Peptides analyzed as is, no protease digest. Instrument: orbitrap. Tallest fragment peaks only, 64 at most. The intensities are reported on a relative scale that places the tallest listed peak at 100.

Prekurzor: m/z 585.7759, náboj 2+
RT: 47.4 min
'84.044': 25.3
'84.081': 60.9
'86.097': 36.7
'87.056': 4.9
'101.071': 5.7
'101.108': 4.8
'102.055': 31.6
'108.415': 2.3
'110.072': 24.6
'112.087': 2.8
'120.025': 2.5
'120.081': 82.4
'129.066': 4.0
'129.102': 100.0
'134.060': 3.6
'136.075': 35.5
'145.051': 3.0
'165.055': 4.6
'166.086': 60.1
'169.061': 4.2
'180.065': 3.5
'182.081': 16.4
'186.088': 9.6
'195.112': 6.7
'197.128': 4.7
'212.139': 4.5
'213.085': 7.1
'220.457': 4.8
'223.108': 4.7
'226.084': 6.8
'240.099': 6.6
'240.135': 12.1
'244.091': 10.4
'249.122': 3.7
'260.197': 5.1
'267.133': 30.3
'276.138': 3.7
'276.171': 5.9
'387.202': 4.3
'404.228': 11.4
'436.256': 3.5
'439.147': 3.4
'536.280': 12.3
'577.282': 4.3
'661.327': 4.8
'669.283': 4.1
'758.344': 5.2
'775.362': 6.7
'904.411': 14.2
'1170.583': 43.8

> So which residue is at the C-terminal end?
Phenylalanine [F].

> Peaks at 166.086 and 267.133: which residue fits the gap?
Spacing 101.047 -> threonine (T), residue mass 101.048.

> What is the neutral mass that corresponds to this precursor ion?
In daltons, 1169.537, from (m/z − 1.00728) × 2.

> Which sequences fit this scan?
1. KFQEQNETF - 99%

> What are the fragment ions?
84.044 Imm-E-H2O, 84.081 Imm-K-NH3, 87.056 Imm-N, 101.071 Imm-Q, 101.108 a1, 102.055 Imm-E, 120.081 Imm-F, 166.086 y1, 249.122 y2-H2O, 267.133 y2, 276.171 b2, 387.202 b3-NH3, 404.228 b3, 661.327 b5, 758.344 b6-NH3, 775.362 b6, 904.411 b7

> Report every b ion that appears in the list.
b2, b3, b5, b6 and b7.

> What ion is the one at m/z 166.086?
It is y1 at m/z 166.086: the last residue (F), charge 1+.

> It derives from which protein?
Golgin subfamily A member 1 (GOLGA1, Q92805), residues 105 to 113.